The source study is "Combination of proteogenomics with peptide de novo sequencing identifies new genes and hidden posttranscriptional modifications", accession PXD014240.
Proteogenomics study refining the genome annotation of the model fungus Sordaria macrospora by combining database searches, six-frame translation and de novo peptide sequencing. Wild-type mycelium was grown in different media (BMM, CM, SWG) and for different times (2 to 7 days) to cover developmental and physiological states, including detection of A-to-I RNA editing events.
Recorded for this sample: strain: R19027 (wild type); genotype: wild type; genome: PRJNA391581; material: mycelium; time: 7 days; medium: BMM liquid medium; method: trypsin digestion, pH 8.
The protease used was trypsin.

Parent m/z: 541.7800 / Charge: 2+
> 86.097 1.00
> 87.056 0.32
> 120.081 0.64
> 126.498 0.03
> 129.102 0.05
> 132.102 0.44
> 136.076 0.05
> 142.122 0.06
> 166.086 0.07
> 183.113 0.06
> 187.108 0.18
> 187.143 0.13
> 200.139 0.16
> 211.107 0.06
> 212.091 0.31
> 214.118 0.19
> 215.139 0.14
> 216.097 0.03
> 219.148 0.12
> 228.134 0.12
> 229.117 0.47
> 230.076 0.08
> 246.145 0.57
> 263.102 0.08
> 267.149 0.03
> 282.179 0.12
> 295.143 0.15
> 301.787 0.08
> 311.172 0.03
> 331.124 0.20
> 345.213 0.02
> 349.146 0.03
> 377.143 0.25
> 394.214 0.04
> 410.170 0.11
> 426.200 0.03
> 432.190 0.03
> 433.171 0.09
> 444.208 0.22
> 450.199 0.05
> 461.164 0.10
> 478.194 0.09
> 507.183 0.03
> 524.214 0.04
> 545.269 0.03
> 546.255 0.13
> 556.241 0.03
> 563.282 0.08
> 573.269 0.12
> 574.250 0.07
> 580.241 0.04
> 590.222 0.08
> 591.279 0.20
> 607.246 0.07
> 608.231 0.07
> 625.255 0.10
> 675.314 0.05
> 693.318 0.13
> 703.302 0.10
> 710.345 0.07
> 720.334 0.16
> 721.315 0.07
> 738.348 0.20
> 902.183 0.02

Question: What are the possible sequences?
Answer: LTNDFFVNL
How sure: 0.99

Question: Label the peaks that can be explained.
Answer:
m/z 86.097: Imm-L/I
m/z 120.081: Imm-F
m/z 246.145: y2
m/z 229.117: y2-NH3
m/z 132.102: y1
m/z 87.056: Imm-N
m/z 377.143: internal-NDF
m/z 444.208: b4
m/z 738.348: b6
m/z 591.279: b5
m/z 331.124: internal-TND
m/z 214.118: internal-VN
m/z 720.334: b6-H2O
m/z 295.143: internal-FF
m/z 215.139: b2
m/z 187.143: a2
m/z 228.134: y2-H2O
m/z 573.269: b5-H2O
m/z 410.170: internal-DFF
m/z 478.194: internal-TNDF
m/z 263.102: internal-DF
m/z 563.282: a5
m/z 230.076: internal-ND
m/z 721.315: b6-NH3
m/z 574.250: b5-NH3
m/z 524.214: internal-NDFF
m/z 394.214: internal-FFV
m/z 426.200: b4-H2O
m/z 267.149: internal-FF-CO
m/z 311.172: b3-H2O
m/z 216.097: internal-TN
m/z 345.213: y3

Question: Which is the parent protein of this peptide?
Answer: Catalase-peroxidase (katG, A0A8S8ZXI8), residues 617 to 625.